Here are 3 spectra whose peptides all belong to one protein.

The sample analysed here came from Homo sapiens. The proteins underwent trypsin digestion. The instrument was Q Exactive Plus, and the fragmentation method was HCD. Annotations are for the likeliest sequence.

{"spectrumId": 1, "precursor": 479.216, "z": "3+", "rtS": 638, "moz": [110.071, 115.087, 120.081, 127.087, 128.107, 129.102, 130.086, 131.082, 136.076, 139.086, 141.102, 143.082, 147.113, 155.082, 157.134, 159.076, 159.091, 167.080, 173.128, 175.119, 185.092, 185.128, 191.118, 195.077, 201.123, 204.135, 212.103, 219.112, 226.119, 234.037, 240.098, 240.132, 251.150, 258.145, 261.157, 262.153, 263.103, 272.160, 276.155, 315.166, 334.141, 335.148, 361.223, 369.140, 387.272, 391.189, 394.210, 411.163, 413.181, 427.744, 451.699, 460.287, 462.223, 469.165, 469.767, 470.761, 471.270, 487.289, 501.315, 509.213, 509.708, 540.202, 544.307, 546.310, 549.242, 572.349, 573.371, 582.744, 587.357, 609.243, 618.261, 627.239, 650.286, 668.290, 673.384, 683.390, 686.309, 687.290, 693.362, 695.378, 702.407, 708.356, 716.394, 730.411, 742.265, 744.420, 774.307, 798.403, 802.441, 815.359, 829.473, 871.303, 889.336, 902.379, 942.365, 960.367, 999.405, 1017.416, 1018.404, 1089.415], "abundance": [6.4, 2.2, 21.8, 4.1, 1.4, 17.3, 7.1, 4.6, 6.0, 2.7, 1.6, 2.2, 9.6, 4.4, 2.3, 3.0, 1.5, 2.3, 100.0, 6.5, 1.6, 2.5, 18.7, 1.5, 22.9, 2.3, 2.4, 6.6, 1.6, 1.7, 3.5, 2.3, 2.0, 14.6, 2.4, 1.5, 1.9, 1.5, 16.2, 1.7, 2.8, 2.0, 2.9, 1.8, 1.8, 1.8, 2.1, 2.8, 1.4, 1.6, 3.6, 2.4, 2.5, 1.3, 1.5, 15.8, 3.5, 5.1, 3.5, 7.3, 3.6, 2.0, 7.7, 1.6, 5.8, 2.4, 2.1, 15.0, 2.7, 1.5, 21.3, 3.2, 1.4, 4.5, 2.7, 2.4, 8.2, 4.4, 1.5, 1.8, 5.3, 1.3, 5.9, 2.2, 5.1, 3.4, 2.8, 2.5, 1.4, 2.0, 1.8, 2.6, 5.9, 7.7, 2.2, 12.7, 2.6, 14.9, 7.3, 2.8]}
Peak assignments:
147.113,y1 +K
276.155,y2 +E
391.189,y3 +D
462.223,y4 +A
549.242,y5 +S
686.309,y6 +H
815.359,y7 +E
902.379,y8 +S
451.699,y8^2+
1017.416,y9 +D
509.213,y9^2+
582.744,y10^2+ +F
618.261,y11^2+ +A
201.123,b2 +SL
272.160,b3 +A
129.102,y1-H2O
130.086,y1-NH3
258.145,y2-H2O
668.290,y6-H2O
335.148,y6-NH3^2+
999.405,y9-H2O
173.128,a2
131.082,internal SA-CO
157.134,internal LA-CO
159.076,internal SA
185.128,internal LA
191.118,internal AF-CO
219.112,internal AF
263.103,internal FD
334.141,internal AFD
411.163,internal HSAD
469.165,internal DSEH
110.071,immonium H
120.081,immonium F
Peptide call: SLAFDSEHSADEK
Assignment confidence: 99%

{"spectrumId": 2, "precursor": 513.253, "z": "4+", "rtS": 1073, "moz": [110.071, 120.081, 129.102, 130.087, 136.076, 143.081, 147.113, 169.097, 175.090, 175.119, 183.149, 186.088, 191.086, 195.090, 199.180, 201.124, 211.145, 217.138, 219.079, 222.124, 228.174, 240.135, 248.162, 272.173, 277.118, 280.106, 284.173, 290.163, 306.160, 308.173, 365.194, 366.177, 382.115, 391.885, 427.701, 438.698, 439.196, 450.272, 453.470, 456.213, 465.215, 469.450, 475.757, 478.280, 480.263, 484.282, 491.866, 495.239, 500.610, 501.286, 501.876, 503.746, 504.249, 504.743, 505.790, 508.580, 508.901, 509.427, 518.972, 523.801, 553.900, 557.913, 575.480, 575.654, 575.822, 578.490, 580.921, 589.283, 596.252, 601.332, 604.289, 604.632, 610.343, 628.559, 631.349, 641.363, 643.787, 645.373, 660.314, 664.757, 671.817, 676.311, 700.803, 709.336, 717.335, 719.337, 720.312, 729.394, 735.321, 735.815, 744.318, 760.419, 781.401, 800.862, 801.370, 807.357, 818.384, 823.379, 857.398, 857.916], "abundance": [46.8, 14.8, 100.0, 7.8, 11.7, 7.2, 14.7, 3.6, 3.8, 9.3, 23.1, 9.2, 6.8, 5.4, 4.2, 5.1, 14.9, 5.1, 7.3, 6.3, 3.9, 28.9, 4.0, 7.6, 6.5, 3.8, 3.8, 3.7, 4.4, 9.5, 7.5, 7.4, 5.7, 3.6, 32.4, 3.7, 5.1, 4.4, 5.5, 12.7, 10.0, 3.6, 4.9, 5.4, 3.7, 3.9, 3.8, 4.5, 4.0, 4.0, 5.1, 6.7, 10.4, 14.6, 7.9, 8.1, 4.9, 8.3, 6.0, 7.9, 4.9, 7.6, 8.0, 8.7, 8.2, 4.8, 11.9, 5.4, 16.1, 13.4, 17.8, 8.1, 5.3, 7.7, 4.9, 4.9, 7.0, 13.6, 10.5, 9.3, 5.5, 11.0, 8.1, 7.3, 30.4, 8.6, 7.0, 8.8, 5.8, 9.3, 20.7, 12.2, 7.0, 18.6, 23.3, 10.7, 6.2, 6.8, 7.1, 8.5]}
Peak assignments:
147.113,y1 +K
248.162,y2 +T
465.215,y4 +GC[Carbamidomethyl]
596.252,y5 +M
709.336,y6 +L
643.787,y11^2+
700.803,y12^2+ +N
744.318,y13^2+ +S
800.862,y14^2+ +I
857.398,y15^2+ +L
604.289,y16^3+ +P
453.470,y16^4+
240.135,b2 +[Gln->pyro-Glu]-QK
169.097,b3^2+ +P
450.272,b4 +L
129.102,y1-H2O
130.087,y1-NH3
735.321,y13-H2O^2+
735.815,y13-NH3^2+
222.124,b2-H2O
366.177,internal DHL
110.071,immonium H
801.370,y14^2+ 13C
Peptide call: [Gln->pyro-Glu]-QKPLISNSHTDHLMGC[Carbamidomethyl]TK
Assignment confidence: 99%

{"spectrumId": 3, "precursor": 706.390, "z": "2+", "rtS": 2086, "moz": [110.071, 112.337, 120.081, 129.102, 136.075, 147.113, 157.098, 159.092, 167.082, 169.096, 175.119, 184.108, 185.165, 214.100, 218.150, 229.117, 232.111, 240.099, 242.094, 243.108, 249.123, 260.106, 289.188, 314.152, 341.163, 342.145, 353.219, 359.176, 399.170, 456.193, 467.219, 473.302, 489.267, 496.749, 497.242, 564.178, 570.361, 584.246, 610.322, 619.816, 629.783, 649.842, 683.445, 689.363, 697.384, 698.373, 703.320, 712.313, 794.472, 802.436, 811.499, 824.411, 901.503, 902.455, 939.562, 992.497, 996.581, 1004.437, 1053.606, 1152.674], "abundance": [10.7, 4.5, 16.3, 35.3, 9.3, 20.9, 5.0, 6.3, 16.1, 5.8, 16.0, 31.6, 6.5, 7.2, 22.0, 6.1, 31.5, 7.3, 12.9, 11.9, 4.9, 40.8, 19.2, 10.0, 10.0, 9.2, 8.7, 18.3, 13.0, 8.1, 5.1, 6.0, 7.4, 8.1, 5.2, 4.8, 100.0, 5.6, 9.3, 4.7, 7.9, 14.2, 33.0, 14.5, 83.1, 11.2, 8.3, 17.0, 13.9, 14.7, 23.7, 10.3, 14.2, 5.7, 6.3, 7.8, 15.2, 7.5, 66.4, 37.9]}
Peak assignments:
147.113,y1 +K
218.150,y2 +A
289.188,y3 +A
570.361,y6 +PAL
683.445,y7 +L
811.499,y8 +Q
939.562,y9 +Q
996.581,y10 +G
1053.606,y11 +G
1152.674,y12 +V
260.106,b2 +QM
359.176,b3 +V
129.102,y1-H2O
794.472,y8-NH3
242.094,b2-H2O
341.163,b3-H2O
342.145,b3-NH3
399.170,b4-NH3
456.193,b5-NH3
584.246,b6-NH3
712.313,b7-NH3
824.411,b8-H2O
992.497,b10-H2O
232.111,a2
697.384,p-H2O^2+
157.098,internal VG
169.096,internal PA
243.108,internal GGQ
353.219,internal PALA
Peptide call: QMVGGQQLPALAAK
Assignment confidence: 99%

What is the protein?
Histone-lysine N-methyltransferase, H3 lysine-36 specific (NSD1, Q96L73).